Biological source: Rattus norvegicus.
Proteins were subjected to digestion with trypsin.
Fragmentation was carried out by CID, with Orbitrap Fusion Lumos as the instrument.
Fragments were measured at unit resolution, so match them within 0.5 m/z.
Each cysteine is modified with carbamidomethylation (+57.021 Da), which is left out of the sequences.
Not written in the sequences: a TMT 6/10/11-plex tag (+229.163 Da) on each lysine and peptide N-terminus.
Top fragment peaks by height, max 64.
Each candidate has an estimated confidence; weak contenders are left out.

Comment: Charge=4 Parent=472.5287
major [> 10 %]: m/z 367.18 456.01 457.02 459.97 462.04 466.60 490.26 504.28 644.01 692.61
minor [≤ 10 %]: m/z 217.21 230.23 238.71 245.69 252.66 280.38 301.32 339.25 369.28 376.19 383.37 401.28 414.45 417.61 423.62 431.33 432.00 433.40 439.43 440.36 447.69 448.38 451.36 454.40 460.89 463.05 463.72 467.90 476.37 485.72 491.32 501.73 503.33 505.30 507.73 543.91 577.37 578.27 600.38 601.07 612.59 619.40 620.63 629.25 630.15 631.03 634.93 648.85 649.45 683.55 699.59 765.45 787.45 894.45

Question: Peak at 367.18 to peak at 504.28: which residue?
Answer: The peaks are 137.10 apart, matching histidine (H) with residue mass 137.06.

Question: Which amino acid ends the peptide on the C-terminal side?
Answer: K = lysine.

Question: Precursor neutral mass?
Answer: It comes to 1886.086 Da, via (m/z − 1.00728) × 4.

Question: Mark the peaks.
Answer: [(376.19, "y1 +K"), (433.40, "y2 +G"), (490.26, "y3 +G"), (619.40, "y4 +E"), (543.91, "y8++"), (600.38, "y9++ +I"), (644.01, "y10++ +S"), (692.61, "y11++ +P"), (462.04, "y11+++"), (507.73, "y12+++ +H"), (367.18, "b1 +H"), (504.28, "b2 +H"), (466.60, "b10+++"), (491.32, "y3 iso1"), (505.30, "b2 iso1")]

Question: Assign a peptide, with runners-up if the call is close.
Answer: {"HHPSIRPTLEGGK": "99%"}

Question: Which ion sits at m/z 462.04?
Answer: The peak at m/z 462.04 belongs to y11+++, i.e. the last 11 residues (PSIRPTLEGGK), charge 3+.

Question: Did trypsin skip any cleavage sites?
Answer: None were missed.

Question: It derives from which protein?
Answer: Electron transfer flavoprotein-ubiquinone oxidoreductase, mitochondrial (Etfdh, Q6UPE1), residues 344 to 356.

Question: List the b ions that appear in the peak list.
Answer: b1, b2 and b10.